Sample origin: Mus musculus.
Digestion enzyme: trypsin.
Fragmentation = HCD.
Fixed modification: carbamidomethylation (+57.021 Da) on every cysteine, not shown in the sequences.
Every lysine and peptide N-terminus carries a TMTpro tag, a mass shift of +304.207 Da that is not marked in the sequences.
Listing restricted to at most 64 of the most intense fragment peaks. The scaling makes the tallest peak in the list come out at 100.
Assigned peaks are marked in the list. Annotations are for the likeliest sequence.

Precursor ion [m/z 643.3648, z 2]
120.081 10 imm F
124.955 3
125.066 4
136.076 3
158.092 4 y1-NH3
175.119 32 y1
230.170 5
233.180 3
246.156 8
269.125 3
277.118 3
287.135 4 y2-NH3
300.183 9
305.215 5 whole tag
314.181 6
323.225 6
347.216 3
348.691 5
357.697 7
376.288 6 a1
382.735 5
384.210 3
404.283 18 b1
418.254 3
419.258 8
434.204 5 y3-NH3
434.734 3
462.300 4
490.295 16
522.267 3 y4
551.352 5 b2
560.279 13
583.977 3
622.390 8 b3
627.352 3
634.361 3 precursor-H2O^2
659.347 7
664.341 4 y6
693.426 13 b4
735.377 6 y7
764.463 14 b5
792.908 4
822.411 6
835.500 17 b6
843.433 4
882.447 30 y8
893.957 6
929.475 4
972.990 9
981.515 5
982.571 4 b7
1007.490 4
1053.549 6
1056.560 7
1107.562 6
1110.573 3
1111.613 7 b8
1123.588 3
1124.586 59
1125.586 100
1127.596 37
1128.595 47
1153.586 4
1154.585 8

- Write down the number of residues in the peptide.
  The peptide has 9 residues.

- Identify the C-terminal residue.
  That is arginine (R).

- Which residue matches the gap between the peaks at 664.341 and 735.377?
  The match is alanine (A): gap 71.036, residue mass 71.037.

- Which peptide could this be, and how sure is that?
  1. VFAAAAFER - 99%

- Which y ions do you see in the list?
  y1, y4, y6, y7 and y8.